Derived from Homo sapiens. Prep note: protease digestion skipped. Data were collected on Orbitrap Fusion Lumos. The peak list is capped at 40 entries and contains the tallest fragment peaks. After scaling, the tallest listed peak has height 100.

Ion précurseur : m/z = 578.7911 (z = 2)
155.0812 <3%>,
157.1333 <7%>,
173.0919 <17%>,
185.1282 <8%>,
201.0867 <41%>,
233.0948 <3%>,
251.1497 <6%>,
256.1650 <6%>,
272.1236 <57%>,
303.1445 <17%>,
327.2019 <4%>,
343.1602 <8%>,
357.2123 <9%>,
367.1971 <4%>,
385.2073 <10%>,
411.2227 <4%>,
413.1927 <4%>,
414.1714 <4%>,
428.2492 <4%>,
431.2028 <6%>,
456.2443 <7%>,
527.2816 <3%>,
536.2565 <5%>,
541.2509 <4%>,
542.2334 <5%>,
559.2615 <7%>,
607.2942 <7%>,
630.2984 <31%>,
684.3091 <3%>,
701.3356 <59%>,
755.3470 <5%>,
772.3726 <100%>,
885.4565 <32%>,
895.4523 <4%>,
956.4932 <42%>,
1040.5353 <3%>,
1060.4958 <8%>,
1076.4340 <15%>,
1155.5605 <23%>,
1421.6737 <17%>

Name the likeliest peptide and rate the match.
AEALAAAQQHF, firm

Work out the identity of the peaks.
157.13 → int AL-CO
173.09 → a2
185.13 → int AL
201.09 → b2
256.17 → int ALA
272.12 → b3
303.14 → y2
327.20 → int ALAA
357.21 → a4
367.20 → b4-H2O
385.21 → b4
413.19 → y3-H2O
428.25 → a5
431.20 → y3
456.24 → b5
527.28 → b6
541.25 → y4-H2O
542.23 → y4-NH3
559.26 → y4
630.30 → y5
684.31 → y6-NH3
701.34 → y6
755.35 → y7-NH3
772.37 → y7
885.46 → y8
956.49 → y9

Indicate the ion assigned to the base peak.
Identity of m/z 772.3726: y7 - the last 7 residues (AAAQQHF), charge 1+.

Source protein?
Structural maintenance of chromosomes protein 2 (SMC2, O95347), residues 370 to 380.